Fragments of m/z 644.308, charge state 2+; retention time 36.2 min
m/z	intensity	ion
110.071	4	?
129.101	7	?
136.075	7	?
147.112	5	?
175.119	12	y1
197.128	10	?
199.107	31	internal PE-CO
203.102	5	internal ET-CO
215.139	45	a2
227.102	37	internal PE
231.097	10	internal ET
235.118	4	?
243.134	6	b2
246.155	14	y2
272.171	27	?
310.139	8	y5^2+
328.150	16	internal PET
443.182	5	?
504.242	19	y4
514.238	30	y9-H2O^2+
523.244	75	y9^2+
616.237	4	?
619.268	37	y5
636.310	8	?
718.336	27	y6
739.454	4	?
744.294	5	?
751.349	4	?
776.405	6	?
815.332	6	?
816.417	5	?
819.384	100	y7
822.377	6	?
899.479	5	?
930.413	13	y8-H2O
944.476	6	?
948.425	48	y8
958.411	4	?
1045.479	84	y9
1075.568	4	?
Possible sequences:
1. ELPETVDEEAR, probability 99%
PTMs: none | Chemical formula: C53H86N14O23 | Monoisotopic mass: 1286.5990 Da | Source protein: Serine/threonine-protein kinase WNG2 (ROP34, A0A7J6K7I9) | Protein positions: 241-251 | Observed mass: 1286.601 Da

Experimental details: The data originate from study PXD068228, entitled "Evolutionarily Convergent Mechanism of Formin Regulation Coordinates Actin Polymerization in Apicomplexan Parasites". Derived from Toxoplasma gondii ME49. Experimental condition: strain: ME49; extract: in-gel tryptic digest. Cleaved with trypsin. Analysis was carried out on Orbitrap Eclipse.